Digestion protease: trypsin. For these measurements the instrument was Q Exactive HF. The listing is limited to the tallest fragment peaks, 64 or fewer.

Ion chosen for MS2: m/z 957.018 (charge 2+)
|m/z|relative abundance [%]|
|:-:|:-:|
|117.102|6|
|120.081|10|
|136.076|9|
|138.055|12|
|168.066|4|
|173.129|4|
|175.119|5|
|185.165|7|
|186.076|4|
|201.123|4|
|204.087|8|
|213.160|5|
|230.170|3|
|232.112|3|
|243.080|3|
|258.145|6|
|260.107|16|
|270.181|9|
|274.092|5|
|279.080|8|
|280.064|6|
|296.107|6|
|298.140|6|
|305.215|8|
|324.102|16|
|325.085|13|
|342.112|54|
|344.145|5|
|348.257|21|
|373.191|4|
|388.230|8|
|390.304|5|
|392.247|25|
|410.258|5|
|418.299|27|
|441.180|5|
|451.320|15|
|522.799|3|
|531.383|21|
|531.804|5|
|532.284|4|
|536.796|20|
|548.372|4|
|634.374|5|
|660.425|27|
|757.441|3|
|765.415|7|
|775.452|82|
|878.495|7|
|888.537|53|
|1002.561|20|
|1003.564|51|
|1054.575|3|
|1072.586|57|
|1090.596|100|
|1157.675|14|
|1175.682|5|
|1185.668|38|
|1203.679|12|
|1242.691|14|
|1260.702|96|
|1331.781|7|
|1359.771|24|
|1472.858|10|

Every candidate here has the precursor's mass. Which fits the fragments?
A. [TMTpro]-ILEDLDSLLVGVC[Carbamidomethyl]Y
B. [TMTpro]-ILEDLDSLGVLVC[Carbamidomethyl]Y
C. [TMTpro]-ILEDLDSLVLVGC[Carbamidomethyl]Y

Option B. Ion matches (b and y): 11 for A, 13 for B and 9 for C.

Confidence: 0.99
Annotated peaks: 1090.596 = b7, 1260.702 = b9, 775.452 = b4, 1072.586 = b7-H2O, 342.112 = y2, 888.537 = b5, 1003.564 = b6, 1185.668 = b8-H2O, 418.299 = b1, 660.425 = b3, 1359.771 = b10, 531.383 = b2, 324.102 = y2-H2O, 260.107 = internal VC[Carbamidomethyl], 1242.691 = b9-H2O, 1203.679 = b8, 1472.858 = b11, 270.181 = internal LGV, 136.076 = imm Y, 305.215 = cleaved tag, 185.165 = internal VL-CO, 1331.781 = a10, 258.145 = internal SLG, 213.160 = internal VL, 344.145 = internal DLD, 390.304 = a1, 441.180 = y3, 1175.682 = a8, 373.191 = internal LVC[Carbamidomethyl], 201.123 = internal SL, 173.129 = internal SL-CO, 757.441 = b4-H2O, 232.112 = internal VC[Carbamidomethyl]-CO